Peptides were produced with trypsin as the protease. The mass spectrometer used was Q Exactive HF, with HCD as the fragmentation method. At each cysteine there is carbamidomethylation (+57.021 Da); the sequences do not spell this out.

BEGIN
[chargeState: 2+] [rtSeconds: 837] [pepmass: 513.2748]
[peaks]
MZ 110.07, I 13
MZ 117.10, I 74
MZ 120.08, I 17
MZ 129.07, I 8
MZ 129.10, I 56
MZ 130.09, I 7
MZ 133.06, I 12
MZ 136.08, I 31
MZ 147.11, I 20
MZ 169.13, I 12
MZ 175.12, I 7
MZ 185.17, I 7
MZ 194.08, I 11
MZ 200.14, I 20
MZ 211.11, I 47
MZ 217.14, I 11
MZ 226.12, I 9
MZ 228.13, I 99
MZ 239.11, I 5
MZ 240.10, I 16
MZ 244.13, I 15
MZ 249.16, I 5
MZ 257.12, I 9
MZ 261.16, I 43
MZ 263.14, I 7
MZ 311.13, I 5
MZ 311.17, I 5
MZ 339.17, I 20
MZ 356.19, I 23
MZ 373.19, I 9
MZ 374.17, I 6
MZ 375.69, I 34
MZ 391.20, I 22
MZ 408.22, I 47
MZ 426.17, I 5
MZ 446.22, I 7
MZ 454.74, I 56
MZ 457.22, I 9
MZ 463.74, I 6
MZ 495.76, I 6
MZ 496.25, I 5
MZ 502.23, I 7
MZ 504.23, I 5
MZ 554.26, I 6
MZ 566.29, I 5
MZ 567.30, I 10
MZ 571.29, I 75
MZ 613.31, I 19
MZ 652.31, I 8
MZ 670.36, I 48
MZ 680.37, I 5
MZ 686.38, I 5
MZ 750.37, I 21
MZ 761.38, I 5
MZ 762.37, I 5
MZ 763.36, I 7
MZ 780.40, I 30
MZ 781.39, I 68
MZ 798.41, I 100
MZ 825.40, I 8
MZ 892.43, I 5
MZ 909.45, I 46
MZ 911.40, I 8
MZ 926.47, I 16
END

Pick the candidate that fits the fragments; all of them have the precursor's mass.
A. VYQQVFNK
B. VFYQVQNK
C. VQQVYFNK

Option C.

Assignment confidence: 99%
Identified fragments:
m/z 120.08: immonium F
m/z 129.10: y1-H2O+
m/z 130.09: y1-NH3+
m/z 136.08: immonium Y
m/z 147.11: y1+
m/z 200.14: a2+
m/z 211.11: b2-NH3+
m/z 228.13: b2+
m/z 244.13: y2-NH3+
m/z 257.12: int. QQ
m/z 261.16: y2+
m/z 263.14: int. VY
m/z 339.17: b3-NH3+
m/z 356.19: b3+
m/z 391.20: y3-NH3+
m/z 408.22: y3+
m/z 463.74: y7++
m/z 554.26: y4-NH3+
m/z 571.29: y4+
m/z 670.36: y5+
m/z 781.39: y6-NH3+
m/z 798.41: y6+
m/z 909.45: y7-NH3+
m/z 926.47: y7+